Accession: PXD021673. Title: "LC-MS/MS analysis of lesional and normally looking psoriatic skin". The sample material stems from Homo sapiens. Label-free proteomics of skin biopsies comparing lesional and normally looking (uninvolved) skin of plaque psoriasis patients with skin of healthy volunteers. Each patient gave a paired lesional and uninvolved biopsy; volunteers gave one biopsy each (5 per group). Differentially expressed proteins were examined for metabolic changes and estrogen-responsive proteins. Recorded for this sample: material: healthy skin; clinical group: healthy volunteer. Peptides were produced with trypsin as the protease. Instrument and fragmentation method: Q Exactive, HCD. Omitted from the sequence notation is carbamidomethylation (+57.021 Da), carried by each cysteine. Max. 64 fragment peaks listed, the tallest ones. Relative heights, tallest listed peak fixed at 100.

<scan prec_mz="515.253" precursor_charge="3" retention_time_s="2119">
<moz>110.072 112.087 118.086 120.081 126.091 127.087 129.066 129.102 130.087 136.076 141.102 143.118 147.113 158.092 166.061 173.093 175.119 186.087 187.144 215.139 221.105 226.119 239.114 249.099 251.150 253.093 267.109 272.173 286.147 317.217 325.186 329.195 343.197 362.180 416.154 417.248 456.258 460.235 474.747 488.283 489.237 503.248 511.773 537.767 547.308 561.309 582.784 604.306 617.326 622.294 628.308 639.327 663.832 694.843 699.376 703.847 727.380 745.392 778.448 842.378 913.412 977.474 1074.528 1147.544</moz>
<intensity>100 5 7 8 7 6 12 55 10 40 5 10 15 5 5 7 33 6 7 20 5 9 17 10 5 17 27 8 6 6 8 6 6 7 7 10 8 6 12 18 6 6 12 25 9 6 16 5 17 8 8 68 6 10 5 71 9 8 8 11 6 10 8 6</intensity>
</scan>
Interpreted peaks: 110.072 imm. H, 703.847 y11^2, 639.327 y10^2, 175.119 y1, 267.109 b2, 239.114 a2, 582.784 y9^2, 474.747 y7^2, 249.099 b2-H2O, 694.843 y11-H2O^2, 547.308 y4, 362.180 b3-H2O, 1147.544 y9-NH3, 158.092 y1-NH3, 112.087 imm. R-NH3
Top candidate: HEISEMNRMIQR
Estimated probability: 99%
PTMs: none
Chemical formula: C62H106N22O20S2
Explained intensity: 44%
Protein: Keratin, type II cytoskeletal 5 (KRT5, P13647)
Position in protein: 384-395
Species: Homo sapiens
Measured neutral mass: 1542.737 Da
Order not fixed by the main ion series: S4-E5, M6-R8, M9-Q11